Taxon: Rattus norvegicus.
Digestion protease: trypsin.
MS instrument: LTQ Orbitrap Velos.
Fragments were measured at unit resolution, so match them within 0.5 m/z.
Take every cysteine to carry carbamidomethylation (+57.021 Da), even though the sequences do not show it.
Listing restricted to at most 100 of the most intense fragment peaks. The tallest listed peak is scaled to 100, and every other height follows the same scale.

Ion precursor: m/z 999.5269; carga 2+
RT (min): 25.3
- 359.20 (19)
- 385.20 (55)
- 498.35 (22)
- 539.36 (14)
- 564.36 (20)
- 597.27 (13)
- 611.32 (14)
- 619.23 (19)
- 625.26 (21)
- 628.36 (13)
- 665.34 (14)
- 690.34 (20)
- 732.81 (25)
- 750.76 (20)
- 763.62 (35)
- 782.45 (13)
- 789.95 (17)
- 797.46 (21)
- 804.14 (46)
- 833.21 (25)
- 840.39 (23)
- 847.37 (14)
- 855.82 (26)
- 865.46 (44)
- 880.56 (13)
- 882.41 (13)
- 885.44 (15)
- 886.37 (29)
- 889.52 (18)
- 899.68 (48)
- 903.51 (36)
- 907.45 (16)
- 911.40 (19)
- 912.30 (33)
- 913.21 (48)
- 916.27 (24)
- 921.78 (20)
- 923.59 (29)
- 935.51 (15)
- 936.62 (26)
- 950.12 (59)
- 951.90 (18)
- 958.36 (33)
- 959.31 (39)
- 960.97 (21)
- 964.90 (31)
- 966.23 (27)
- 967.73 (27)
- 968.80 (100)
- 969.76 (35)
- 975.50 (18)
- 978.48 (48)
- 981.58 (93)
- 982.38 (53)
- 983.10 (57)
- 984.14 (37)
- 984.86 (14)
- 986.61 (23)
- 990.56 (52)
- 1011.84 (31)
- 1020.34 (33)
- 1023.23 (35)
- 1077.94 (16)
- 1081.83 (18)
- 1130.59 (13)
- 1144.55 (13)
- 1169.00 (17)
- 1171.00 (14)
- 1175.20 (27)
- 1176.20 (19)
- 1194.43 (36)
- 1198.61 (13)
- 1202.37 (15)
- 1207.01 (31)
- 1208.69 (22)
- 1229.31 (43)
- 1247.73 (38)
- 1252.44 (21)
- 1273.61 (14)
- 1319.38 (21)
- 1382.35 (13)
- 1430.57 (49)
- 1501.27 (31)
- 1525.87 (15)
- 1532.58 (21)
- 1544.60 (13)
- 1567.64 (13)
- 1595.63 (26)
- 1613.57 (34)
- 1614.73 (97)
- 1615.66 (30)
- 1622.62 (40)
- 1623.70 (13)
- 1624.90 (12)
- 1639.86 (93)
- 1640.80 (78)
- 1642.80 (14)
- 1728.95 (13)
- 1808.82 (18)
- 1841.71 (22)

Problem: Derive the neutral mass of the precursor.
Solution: With 1.00728 as the proton mass, (m/z − 1.00728) × 2 = 1997.039 Da.

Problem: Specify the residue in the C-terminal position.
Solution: R (arginine).

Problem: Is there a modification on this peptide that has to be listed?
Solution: No, there is none to report.

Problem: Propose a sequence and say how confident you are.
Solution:
1. RIDLSSNSISSIHNDALR (90%)

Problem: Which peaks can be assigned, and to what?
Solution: 359.20 y3, 1613.57 y15, 1728.95 y16, 1841.71 y17, 921.78 y17++, 385.20 b3, 498.35 b4, 986.61 b9, 1273.61 b12, 1639.86 b15, 907.45 y8-H2O, 990.56 precursor-H2O++, 1640.80 b15 iso1

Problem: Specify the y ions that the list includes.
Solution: y3, y15, y16 and y17.

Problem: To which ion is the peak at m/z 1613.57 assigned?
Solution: At m/z 1613.57: y15, corresponding to the last 15 residues (LSSNSISSIHNDALR), charge 1+.